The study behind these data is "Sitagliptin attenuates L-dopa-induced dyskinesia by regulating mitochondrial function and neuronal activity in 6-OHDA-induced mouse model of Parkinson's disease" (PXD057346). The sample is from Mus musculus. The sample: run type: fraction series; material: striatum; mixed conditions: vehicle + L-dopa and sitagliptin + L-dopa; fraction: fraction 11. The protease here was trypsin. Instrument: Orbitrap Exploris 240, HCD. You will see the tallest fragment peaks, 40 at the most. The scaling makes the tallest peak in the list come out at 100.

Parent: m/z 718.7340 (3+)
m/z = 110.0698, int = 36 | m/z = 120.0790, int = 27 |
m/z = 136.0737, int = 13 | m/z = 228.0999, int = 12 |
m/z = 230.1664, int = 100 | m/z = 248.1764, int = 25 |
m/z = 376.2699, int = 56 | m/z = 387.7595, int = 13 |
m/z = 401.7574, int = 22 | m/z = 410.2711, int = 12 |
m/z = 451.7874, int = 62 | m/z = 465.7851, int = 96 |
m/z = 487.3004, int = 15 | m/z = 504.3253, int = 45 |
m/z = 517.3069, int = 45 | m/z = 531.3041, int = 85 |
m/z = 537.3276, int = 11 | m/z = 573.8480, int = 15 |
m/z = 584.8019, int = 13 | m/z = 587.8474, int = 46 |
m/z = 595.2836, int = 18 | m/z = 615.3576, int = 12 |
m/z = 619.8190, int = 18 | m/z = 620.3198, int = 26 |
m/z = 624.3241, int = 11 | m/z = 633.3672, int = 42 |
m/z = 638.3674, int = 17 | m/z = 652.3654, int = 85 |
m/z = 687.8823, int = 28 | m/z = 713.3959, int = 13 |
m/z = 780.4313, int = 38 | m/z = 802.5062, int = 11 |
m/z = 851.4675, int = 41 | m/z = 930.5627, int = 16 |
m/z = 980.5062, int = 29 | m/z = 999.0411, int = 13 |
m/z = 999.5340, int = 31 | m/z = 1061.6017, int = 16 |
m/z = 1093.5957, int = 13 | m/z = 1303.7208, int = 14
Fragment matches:
F immonium: 120.0790
intact tag: 230.1664
y1: 376.2699
b3^2+: 401.7574
b4^2+: 465.7851
y2-17: 487.3004
y2: 504.3253
b5^2+: 531.3041
b6^2+: 587.8474
y3-18: 615.3576
y3: 633.3672
b7^2+: 652.3654
b8^2+: 687.8823
y4: 780.4313
b3: 802.5062
y5: 851.4675
b4: 930.5627
y6: 980.5062
b5: 1061.6017
y7: 1093.5957
b7: 1303.7208
Proposed sequence: (+229.16)-K(+229.16)TNQMLEAFEQK(+229.16)
Estimated confidence: 99%
Could also be: none found
Precursor error: -14.9 ppm | Share of listed intensity explained: 68% | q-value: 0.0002 | From protein: N-acetylneuraminate lyase (Npl, Q9DCJ9) | Organism: Mus musculus | Measured neutral mass: 2153.180 Da | Stretches of unproven order: K1-N3